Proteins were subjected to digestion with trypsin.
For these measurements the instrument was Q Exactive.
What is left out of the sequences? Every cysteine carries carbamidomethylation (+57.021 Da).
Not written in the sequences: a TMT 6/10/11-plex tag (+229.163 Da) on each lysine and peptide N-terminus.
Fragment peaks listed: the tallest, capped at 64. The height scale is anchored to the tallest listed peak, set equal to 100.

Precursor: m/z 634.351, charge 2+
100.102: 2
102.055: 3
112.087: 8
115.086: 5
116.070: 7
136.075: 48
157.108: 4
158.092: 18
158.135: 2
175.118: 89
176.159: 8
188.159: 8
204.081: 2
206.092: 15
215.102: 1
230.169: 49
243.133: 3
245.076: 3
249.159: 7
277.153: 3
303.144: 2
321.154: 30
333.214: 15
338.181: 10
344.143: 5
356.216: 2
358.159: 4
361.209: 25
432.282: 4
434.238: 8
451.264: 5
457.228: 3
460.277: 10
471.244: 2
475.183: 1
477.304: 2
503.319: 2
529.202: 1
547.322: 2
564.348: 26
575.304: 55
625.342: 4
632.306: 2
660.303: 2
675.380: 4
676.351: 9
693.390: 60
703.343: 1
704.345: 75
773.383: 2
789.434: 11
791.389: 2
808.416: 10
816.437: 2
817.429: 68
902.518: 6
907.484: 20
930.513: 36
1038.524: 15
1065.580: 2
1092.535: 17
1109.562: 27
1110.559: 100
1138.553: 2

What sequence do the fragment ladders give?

The precursor, m/z 634.351 with charge state 2+, has neutral mass 1266.687 Da.

y series, read from the C-terminus, beginning at water plus a proton (19.018):
y1 175.118: +156.100 = R
y2 338.181: +163.063 = Y
y3 451.264: +113.083 = L/I
y4 564.348: +113.084 = L/I
y5 693.390: +129.042 = E
y6 808.416: +115.026 = D
y7 907.484: +99.068 = V
From the final y ion to the full peptide (MH+): 360.21 = M with the terminal +229.16

Beginning at a proton (1.007), read the b ions from the N-terminus:
b1 361.209: +360.202 = M with the terminal +229.16
b2 460.277: +99.068 = V
b3 575.304: +115.027 = D
b4 704.345: +129.041 = E
b5 817.429: +113.084 = L/I
b6 930.513: +113.084 = L/I
MH+ - H2O - last b ion: 319.17 = a gap that could be R + Y

It matches MVDELLYR, which is 1266.684 Da by calculation. Note that the steps do not separate L from I.

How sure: 99%
Peaks accounted for:
m/z 175.118: y_1
m/z 704.345: b_4
m/z 817.429: b_5
m/z 693.390: y_5
m/z 575.304: b_3
m/z 230.169: intact tag
m/z 136.075: immonium Y
m/z 930.513: b_6
m/z 321.154: y_2-NH3
m/z 564.348: y_4
m/z 361.209: b_1
m/z 907.484: y_7
m/z 158.092: y_1-NH3
m/z 333.214: a_1
m/z 789.434: a_5
m/z 460.277: b_2
m/z 338.181: y_2
m/z 808.416: y_6
m/z 676.351: a_4
m/z 112.087: immonium R-NH3
m/z 434.238: y_3-NH3
m/z 249.159: int(LY-CO)
m/z 902.518: a_6
m/z 451.264: y_3
m/z 344.143: int(VDE)
m/z 358.159: int(DEL)
m/z 675.380: y_5-H2O
m/z 625.342: precursor-H2O²⁺
m/z 432.282: a_2
m/z 157.108: y_1-H2O
m/z 243.133: int(EL)
m/z 277.153: int(LY)
m/z 245.076: int(DE)
m/z 457.228: int(VDEL)
m/z 102.055: immonium E
m/z 471.244: int(DELL)
m/z 791.389: y_6-NH3
m/z 356.216: int(ELL)
m/z 215.102: int(VD)